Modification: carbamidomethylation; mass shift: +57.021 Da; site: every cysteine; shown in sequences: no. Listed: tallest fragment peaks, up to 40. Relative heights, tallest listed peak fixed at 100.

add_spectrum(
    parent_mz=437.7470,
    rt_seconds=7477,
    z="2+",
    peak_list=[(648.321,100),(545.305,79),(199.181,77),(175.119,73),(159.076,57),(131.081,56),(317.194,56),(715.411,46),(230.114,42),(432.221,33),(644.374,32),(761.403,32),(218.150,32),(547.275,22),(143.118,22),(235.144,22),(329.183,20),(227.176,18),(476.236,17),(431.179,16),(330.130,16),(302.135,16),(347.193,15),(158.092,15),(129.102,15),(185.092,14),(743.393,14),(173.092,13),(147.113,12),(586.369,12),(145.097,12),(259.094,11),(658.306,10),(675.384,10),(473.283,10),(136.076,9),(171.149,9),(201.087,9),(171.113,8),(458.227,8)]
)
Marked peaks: 147.113 = y_1; 218.150 = y_2; 347.193 = y_3; 476.236 = y_4; 547.275 = y_5; 648.321 = y_6; 761.403 = y_7; 227.176 = b_2; 129.102 = y_1-H2O; 329.183 = y_3-H2O; 458.227 = y_4-H2O; 743.393 = y_7-H2O; 199.181 = a_2; 302.135 = TAE internal; 330.130 = AEE internal; 431.179 = TAEE internal
Ranking: {"ILTAEEAK": "very high"}
Mods: none | Chemical formula: C38H67N9O14 | Calculated mass: 873.4807 Da | Bonds covered: 7 of 7 | Protein's organism: Mycobacterium tuberculosis
Further peaks fit a co-eluting peptide: SAAVLDAAR (2+, m/z 437.24): 159.076 = b_2; 175.119 = y_1; 230.114 = b_3; 317.194 = y_3; 432.221 = y_4; 545.305 = y_5; 644.374 = y_6; 715.411 = y_7

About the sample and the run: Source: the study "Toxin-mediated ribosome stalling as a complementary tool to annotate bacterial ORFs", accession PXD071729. The material is from Mycobacterium tuberculosis H37Rv. The digesting enzyme was trypsin. MS/MS acquired on Orbitrap Eclipse.